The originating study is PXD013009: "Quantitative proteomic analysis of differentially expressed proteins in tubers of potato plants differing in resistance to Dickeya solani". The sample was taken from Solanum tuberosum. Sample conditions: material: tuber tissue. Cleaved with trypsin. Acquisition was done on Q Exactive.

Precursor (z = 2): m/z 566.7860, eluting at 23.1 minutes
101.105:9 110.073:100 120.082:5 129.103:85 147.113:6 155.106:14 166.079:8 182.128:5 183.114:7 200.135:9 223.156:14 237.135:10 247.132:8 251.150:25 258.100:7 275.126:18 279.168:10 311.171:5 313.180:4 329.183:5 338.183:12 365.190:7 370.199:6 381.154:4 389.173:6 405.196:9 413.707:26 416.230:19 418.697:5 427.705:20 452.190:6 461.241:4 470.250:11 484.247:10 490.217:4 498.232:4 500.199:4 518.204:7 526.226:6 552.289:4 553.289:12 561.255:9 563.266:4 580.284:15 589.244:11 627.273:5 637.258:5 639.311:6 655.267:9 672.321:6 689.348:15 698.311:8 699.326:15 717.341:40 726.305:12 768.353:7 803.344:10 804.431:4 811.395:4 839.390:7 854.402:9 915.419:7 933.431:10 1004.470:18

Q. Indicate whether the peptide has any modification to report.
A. No, none to report.

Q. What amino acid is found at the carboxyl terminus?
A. Phenylalanine, written F.

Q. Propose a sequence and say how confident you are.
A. KAEGGHHHLF 99%

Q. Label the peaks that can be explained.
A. y2 279.168; y3 416.230; y4 553.289; y8 933.431; y9 1004.470; b3 329.183; b6 580.284; b7 717.341; b8 854.402; b8^2+ 427.705; b9^2+ 484.247; y8-H2O 915.419; b2-H2O 182.128; b2-NH3 183.114; b3-H2O 311.171; b7-H2O 699.326; b8-H2O^2+ 418.697; a6 552.289; a7 689.348; int(HL-CO) 223.156; int(HH-CO) 247.132; int(HL) 251.150; int(HH) 275.126; int(EGGH) 381.154; imm H 110.073; imm F 120.082

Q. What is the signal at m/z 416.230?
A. m/z 416.230 is labelled y3, which refers to the last 3 residues (HLF), charge 1+.

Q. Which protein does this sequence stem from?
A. ASR1 protein (KY290_022092, A0ABQ7V3D8), residues 100 to 109; the same sequence is also encoded elsewhere (other genes: 4).

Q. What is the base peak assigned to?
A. m/z 110.073, ion imm H, the immonium ion of histidine.

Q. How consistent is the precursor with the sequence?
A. Against the calculated m/z of 566.7860, the error is +0.1 ppm.